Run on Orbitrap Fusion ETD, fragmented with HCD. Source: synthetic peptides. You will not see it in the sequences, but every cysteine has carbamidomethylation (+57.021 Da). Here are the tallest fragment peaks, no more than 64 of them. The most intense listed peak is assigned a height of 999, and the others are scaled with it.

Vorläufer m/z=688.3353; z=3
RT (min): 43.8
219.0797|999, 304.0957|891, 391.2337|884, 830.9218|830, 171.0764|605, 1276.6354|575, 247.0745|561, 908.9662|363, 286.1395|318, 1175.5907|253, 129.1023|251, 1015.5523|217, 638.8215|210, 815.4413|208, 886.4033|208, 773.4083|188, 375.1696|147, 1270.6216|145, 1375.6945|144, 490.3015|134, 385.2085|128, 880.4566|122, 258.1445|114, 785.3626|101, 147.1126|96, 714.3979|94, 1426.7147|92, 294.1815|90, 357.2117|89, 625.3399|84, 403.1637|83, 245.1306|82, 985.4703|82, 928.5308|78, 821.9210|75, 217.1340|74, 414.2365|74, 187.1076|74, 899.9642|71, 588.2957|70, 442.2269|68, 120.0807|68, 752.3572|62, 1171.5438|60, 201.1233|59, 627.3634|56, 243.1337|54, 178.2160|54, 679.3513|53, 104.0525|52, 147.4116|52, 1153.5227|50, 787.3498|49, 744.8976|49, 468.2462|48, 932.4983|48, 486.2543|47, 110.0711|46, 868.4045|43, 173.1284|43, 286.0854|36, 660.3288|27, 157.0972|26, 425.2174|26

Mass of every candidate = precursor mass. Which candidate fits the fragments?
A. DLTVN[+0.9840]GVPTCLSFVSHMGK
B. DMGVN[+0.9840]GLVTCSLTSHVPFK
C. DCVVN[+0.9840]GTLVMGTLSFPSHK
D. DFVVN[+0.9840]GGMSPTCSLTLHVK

B, i.e. DMGVN[+0.9840]GLVTCSLTSHVPFK. b and y ion matches: 2 for A, 22 for B, 3 for C and 1 for D.

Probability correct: 99%
Annotation:
m/z 219.08: a2
m/z 304.10: b3
m/z 391.23: y3
m/z 830.92: y15²⁺
m/z 1276.64: y11
m/z 247.07: b2
m/z 908.97: y17²⁺
m/z 286.14: internal-N[+0.9840]GL
m/z 1175.59: y10
m/z 129.10: y1-H2O
m/z 1015.55: y9
m/z 638.82: y11²⁺
m/z 815.44: y7
m/z 773.41: y14²⁺
m/z 375.17: a4
m/z 1375.69: y12
m/z 490.30: y4
m/z 385.21: internal-VN[+0.9840]GL
m/z 880.46: y16²⁺
m/z 147.11: y1
m/z 714.40: y6
m/z 294.18: y2
m/z 403.16: b4
m/z 245.13: internal-PF
m/z 928.53: y8
m/z 821.92: y15-H2O²⁺
m/z 217.13: internal-PF-CO
m/z 899.96: y17-H2O²⁺
m/z 588.30: y10²⁺
m/z 120.08: imm. F
m/z 201.12: internal-VT
m/z 627.36: y5
m/z 679.35: y12-H2O²⁺
m/z 104.05: imm. M
m/z 744.90: y13²⁺
m/z 110.07: imm. H
m/z 173.13: internal-VT-CO
m/z 286.09: b3-H2O
m/z 157.10: internal-GV
m/z 425.22: internal-TSHV